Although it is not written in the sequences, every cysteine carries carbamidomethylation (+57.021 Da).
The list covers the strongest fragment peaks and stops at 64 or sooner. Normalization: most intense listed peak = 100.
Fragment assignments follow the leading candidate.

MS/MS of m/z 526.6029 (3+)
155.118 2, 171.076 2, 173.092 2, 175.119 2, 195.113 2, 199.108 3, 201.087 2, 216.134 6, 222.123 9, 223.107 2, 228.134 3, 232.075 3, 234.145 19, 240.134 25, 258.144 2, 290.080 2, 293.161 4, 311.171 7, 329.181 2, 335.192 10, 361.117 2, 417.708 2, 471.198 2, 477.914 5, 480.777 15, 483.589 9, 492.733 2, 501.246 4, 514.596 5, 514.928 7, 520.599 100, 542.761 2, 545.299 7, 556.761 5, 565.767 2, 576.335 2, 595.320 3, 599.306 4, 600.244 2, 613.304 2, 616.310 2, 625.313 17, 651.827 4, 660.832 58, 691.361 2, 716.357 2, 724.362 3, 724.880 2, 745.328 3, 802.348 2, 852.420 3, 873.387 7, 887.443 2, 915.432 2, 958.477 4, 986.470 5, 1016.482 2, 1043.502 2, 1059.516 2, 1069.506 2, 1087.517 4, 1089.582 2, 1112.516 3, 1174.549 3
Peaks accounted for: 234.145 -> y2, 335.192 -> y3, 576.335 -> y5, 691.361 -> y6, 480.777 -> y8(2+), 1089.582 -> y9, 545.299 -> y9(2+), 625.313 -> y10(2+), 660.832 -> y11(2+), 724.880 -> y12(2+), 483.589 -> y12(3+), 258.144 -> b2, 329.181 -> b3, 887.443 -> b7, 565.767 -> b9(2+), 216.134 -> y2-18, 616.310 -> y10-18(2+), 651.827 -> y11-18(2+), 240.134 -> b2-18, 311.171 -> b3-18, 471.198 -> b4-18, 600.244 -> b5-18, 492.733 -> b8-18(2+), 1112.516 -> b9-18, 556.761 -> b9-18(2+), 613.304 -> b10-18(2+), 520.599 -> prec-18(3+), 232.075 -> internal AC, 290.080 -> internal CE, 361.117 -> internal ACE
Proposed peptide: EKACEIRDQITSK (99%)
Formula: C64H112N20O24S
Species: Homo sapiens
Measured neutral mass: 1576.787 Da

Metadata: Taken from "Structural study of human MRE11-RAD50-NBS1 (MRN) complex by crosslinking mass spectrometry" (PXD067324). Species of origin: Homo sapiens. The sample: material: purified recombinant MRN complex with ATM and DNA; strain: Expi293F (expression host); treatment: BS3 crosslinking with 80 bp dsDNA, ATP and ATM; extract: in-gel trypsin digest. Proteins were proteolysed with trypsin. Measured on Orbitrap Exploris 480. Note that fragments of known charge are reported as if singly charged.